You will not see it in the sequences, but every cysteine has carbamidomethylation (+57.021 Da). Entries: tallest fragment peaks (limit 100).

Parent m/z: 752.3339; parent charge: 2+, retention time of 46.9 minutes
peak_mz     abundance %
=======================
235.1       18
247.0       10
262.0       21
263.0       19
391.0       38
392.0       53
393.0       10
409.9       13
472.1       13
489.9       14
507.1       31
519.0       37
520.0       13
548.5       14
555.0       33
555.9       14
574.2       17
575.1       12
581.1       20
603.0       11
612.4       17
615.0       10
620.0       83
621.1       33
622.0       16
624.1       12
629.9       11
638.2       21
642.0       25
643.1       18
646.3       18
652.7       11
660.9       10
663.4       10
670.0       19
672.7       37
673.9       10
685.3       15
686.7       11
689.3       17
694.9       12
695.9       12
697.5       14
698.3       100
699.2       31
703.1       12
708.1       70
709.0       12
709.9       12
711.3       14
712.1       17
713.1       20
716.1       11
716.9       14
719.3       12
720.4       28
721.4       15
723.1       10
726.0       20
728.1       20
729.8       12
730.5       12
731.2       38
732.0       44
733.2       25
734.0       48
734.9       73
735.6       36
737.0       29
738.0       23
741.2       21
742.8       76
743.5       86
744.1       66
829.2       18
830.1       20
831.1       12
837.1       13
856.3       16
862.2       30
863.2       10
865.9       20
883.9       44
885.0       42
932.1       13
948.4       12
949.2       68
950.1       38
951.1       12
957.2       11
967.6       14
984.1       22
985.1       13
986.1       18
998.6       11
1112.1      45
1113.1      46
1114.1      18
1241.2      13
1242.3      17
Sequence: DFEYSLETQESR, probability 0.99
PTMs: none; Calculated monoisotopic mass: 1502.6525 Da; Intensity explained: 33%; Backbone bonds with an ion: 8 of 11; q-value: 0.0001; Order not shown by the fragments: D1-F2, L6-E7, S11-R12
Fragment ions:
p-H2O(2+): 743.5
y5: 620.0
y8: 949.2
b3: 392.0
b9: 1113.1
y9: 1112.1
b7: 883.9
y8 isotope: 950.1
y3: 391.0
y4: 519.0
b4: 555.0
y5 isotope: 621.1
y7: 862.2
b6-H2O: 737.0
b5: 642.0
y2: 262.0
b9 isotope: 1114.1
b10: 1242.3
b4 isotope: 555.9
y10: 1241.2
y4 isotope: 520.0
b5-H2O: 624.1
y7 isotope: 863.2
b3 isotope: 393.0

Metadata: Cleavage enzyme: trypsin. The fragments were produced by CID. Fragment tolerance: 0.5 m/z.